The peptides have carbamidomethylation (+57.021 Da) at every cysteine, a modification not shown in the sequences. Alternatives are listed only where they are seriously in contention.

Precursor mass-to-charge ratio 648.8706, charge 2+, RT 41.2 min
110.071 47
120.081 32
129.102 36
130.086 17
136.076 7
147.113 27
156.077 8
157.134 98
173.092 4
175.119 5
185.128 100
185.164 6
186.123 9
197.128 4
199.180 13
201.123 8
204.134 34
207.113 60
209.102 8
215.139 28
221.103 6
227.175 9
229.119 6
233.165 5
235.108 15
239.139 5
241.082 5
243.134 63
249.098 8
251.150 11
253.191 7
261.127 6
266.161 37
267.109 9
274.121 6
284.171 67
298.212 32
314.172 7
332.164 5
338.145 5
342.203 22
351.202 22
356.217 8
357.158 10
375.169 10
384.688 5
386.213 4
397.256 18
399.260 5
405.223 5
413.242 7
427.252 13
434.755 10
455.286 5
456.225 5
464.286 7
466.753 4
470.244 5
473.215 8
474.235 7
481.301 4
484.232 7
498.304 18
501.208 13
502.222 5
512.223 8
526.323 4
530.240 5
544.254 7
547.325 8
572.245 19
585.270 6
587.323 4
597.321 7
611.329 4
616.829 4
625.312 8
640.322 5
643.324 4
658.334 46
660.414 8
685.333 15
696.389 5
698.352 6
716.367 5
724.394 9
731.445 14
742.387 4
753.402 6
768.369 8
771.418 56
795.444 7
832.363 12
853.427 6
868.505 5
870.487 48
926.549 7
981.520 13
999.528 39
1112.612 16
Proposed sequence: ALLEVICTLHK
ID confidence: firm
Close rivals: n/a
Precursor mass error: -0.4 ppm; Bond coverage: 9 of 10; Residues whose order the peaks leave open: A1-L2
What each peak is:
mz,ion
110.07,immonium H
129.10,y1-H2O
130.09,y1-NH3
147.11,y1
157.13,a2
185.13,b2
197.13,internal-TL-H2O
199.18,internal-LL-CO
201.12,internal-EV-CO
215.14,internal-TL
227.18,internal-LL
229.12,internal-EV
243.13,internal-LE
251.15,internal-LH
266.16,y2-H2O
274.12,internal-IC
284.17,y2
298.21,b3
342.20,internal-LEV
356.22,internal-LLE
357.16,internal-ICT-H2O
375.17,internal-ICT
386.21,y6++
397.26,y3
399.26,a4
427.25,b4
455.29,internal-LLEV
474.24,internal-VICT
498.30,y4
526.32,b5
640.32,y5-H2O
658.33,y5
753.40,y6-H2O
771.42,y6
870.49,y7
981.52,y8-H2O
999.53,y8
1112.61,y9

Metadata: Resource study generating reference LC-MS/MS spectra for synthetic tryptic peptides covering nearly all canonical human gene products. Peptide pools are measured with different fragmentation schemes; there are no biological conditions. Sample conditions: run type: standard. How were the ions fragmented? By HCD. Sample: chemically synthesised peptides.